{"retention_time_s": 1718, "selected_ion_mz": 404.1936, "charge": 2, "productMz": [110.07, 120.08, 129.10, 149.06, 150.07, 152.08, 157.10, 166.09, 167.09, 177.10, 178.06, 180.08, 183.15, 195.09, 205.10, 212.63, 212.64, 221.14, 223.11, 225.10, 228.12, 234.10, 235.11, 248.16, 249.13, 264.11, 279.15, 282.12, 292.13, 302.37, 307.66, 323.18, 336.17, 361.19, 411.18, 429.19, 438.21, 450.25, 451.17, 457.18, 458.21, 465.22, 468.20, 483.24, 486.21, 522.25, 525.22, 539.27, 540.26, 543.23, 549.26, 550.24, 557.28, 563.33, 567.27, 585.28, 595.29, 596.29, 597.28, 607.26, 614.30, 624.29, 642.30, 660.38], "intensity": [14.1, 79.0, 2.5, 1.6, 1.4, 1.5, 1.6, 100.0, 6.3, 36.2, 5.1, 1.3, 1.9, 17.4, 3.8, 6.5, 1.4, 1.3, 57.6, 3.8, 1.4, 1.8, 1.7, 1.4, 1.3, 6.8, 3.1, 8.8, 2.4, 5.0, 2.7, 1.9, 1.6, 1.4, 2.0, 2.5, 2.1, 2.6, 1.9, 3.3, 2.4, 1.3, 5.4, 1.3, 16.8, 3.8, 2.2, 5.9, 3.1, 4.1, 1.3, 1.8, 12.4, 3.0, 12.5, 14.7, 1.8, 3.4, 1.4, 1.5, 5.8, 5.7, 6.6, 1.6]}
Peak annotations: {"y1+ +F": 166.09, "y2+ +G": 223.11, "b2+ +GH": 195.09, "b3+ +S": 282.12, "b4+ +F": 429.19, "b5+ +G": 486.21, "b6+ +V": 585.28, "b7+ +G": 642.30, "y2-H2O+": 205.10, "y4-H2O+": 361.19, "y6-H2O+": 595.29, "b3-H2O+": 264.11, "b4-H2O+": 411.18, "b5-H2O+": 468.20, "b6-H2O+": 567.27, "b7-H2O+": 624.29, "a2+": 167.09, "a5+": 458.21, "a6+": 557.28, "a7+": 614.30, "int(GV-CO)": 129.10, "int(GV)": 157.10, "int(HS)": 225.10, "int(SF)": 235.11, "int(SFG)": 292.13, "immonium H": 110.07, "immonium F": 120.08}
Assignment: GHSFGVGF, 99%
Mods: none
Chemical formula: C38H50N10O10
Monoisotopic mass: 806.3711 Da
Precursor mass error: +1.9 ppm
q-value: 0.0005
Neutral mass: 806.373 Da

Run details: Derived from Legionella pneumophila. The proteins were cleaved with trypsin. Instrument = Q Exactive; fragmentation = HCD.